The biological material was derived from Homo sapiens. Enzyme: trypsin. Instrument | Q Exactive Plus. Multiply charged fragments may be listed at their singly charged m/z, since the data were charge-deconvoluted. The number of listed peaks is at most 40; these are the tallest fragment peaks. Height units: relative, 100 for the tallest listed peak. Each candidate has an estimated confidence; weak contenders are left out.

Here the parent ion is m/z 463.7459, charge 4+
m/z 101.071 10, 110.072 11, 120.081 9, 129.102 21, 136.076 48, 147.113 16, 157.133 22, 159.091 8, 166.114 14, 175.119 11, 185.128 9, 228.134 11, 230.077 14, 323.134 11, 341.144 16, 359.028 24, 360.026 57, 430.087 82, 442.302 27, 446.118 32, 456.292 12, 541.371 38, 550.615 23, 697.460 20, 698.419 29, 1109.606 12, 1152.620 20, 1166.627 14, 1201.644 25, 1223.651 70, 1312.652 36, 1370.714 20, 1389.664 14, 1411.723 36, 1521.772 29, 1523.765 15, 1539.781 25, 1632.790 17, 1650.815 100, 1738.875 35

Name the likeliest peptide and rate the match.
LAQQVC[Carbamidomethyl]HAIANISDRR (confident)

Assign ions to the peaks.
y14-NH3 = 1650.82; y12 = 1411.72; y11 = 1312.65; y15 = 1738.88; y13 = 1539.78; a2 = 157.13; y10 = 1152.62; y2²⁺ = 166.11; y1 = 175.12; H immonium = 110.07; Q immonium = 101.07; b2 = 185.13

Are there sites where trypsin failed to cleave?
1 skipped, after R15.

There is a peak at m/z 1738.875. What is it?
The peak at m/z 1738.875 is the ion y15, which here means the last 15 residues (AQQVCHAIANISDRR), charge 1+.

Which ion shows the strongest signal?
That peak, m/z 1650.815, is y14-NH3: the last 14 residues (QQVCHAIANISDRR), charge 1+ after loss of ammonia.

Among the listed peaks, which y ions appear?
y1, y2, y10, y11, y12, y13 and y15.